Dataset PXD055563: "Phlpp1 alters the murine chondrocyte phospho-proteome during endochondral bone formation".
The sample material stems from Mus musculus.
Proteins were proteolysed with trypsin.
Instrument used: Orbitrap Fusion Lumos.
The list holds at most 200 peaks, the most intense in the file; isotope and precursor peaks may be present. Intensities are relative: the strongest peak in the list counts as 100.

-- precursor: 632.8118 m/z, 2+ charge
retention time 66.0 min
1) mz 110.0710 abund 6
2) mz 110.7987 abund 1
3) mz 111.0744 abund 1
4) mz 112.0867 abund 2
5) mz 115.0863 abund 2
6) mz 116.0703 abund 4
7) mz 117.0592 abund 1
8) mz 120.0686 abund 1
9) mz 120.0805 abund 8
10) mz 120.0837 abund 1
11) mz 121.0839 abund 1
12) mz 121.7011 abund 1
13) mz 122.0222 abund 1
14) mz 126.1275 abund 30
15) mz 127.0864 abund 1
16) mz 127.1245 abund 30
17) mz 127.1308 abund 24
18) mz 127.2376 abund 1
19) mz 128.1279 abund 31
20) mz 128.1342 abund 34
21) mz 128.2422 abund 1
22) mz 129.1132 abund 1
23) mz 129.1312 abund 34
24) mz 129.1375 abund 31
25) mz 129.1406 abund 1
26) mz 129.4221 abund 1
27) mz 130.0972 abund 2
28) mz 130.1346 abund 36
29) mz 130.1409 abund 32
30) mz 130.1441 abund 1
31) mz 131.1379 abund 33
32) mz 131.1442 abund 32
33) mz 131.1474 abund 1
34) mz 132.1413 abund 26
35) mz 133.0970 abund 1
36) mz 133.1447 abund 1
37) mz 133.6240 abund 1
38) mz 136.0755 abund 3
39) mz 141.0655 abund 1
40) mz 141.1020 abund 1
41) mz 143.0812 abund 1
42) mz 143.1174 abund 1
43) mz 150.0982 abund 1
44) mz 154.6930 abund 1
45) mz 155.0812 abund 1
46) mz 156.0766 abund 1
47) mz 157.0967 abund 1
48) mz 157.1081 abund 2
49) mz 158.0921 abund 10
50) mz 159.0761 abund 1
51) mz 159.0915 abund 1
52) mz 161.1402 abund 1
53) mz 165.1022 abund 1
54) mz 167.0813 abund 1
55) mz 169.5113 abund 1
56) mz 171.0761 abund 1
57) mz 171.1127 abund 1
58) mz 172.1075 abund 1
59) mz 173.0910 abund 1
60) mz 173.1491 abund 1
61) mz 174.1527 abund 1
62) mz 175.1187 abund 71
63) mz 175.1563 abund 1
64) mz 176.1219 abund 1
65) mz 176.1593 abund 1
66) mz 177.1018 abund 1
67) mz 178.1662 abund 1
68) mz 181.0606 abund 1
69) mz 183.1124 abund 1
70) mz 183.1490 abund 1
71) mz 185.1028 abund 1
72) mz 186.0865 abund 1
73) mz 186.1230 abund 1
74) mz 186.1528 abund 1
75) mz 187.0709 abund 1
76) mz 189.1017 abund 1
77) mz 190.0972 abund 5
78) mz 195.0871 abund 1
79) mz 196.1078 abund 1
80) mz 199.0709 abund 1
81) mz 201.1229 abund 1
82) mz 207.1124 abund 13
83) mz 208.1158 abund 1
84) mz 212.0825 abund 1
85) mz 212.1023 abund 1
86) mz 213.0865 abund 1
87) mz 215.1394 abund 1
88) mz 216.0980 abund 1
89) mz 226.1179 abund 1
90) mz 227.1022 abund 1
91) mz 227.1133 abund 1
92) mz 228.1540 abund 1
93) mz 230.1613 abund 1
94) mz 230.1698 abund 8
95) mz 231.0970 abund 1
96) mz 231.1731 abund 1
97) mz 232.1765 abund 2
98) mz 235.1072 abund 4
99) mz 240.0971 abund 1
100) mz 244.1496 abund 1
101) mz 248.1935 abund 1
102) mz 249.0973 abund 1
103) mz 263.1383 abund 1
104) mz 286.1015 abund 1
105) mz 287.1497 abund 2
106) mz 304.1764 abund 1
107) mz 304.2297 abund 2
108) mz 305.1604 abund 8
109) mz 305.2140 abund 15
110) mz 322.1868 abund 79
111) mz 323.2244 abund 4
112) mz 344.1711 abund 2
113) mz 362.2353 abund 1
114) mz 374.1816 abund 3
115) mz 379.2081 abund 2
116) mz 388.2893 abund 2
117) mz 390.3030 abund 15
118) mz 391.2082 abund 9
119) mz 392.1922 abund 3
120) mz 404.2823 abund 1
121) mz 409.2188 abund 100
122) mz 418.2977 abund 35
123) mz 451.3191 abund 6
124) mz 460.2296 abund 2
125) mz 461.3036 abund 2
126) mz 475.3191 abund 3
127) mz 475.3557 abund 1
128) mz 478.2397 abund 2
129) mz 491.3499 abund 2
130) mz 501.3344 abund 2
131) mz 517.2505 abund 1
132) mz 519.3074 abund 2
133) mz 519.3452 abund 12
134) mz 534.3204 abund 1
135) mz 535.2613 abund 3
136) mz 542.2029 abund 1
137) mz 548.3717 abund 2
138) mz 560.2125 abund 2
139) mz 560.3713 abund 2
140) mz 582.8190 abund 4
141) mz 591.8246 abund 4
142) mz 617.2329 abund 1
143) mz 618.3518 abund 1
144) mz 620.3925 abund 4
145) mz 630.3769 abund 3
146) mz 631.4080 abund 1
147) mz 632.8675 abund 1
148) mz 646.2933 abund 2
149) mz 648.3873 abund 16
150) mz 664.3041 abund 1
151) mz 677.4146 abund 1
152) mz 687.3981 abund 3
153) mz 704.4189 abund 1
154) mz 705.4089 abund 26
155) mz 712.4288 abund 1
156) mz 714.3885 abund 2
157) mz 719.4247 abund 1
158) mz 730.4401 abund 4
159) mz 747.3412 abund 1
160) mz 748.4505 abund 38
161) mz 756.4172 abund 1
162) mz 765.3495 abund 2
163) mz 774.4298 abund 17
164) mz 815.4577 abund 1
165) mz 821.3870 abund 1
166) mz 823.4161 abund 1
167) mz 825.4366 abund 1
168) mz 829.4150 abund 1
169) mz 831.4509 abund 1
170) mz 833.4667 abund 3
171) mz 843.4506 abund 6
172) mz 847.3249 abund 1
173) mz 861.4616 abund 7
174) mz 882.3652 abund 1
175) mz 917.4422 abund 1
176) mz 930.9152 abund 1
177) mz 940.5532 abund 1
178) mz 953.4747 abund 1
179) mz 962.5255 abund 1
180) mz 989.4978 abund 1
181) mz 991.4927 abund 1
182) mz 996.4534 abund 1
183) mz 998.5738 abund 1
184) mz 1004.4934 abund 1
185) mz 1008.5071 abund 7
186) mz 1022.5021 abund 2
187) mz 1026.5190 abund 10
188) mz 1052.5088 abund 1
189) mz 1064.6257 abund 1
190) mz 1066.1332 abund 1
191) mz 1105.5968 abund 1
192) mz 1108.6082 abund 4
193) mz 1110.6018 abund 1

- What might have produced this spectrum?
  (+304.21)-LTEGC(+47.98)SFR (fairly confident)

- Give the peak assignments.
  175.1187 [y(1)] | 322.1868 [y(2)] | 409.2188 [y(3)] | 560.2125 [y(4)] | 617.2329 [y(5)] | 847.3249 [y(7)] | 418.2977 [b(1)] | 519.3452 [b(2)] | 648.3873 [b(3)] | 705.4089 [b(4)] | 157.1081 [y(1)-H2O] | 158.0921 [y(1)-NH3] | 304.1764 [y(2)-H2O] | 305.1604 [y(2)-NH3] | 391.2082 [y(3)-H2O] | 392.1922 [y(3)-NH3] | 542.2029 [y(4)-H2O] | 501.3344 [b(2)-H2O] | 630.3769 [b(3)-H2O] | 687.3981 [b(4)-H2O] | 390.3030 [a(1)] | 491.3499 [a(2)] | 620.3925 [a(3)] | 677.4146 [a(4)] | 159.0761 [EG-CO internal] | 187.0709 [EG internal] | 207.1124 [SF-CO internal] | 213.0865 [TE-H2O internal] | 231.0970 [TE internal] | 235.1072 [SF internal] | 112.0867 [imm R-NH3] | 120.0805 [imm F] | 129.1132 [imm R] | 305.2140 [tag ion] | 126.1275 [tag reporter] | 127.1245 [tag reporter] | 127.1308 [tag reporter] | 128.1279 [tag reporter] | 128.1342 [tag reporter] | 129.1312 [tag reporter] | 129.1375 [tag reporter] | 129.1406 [tag reporter] | 130.1346 [tag reporter] | 130.1409 [tag reporter] | 130.1441 [tag reporter] | 131.1379 [tag reporter] | 131.1442 [tag reporter] | 131.1474 [tag reporter] | 132.1413 [tag reporter] | 133.1447 [tag reporter] | 121.0839 [imm F iso1] | 176.1219 [y(1) iso1] | 208.1158 [SF-CO internal iso1]

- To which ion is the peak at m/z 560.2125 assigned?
  m/z 560.2125 corresponds to y(4), i.e. the last 4 residues (CSFR), charge 1+.

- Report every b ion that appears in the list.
  b1, b2, b3 and b4.

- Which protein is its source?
  Small ribosomal subunit protein eS27 (Rps27, Q6ZWU9), residues 73 to 80; it is shared, with other genes numbering 1.

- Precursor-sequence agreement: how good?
  Expected m/z 632.8118; deviation 0.0 ppm.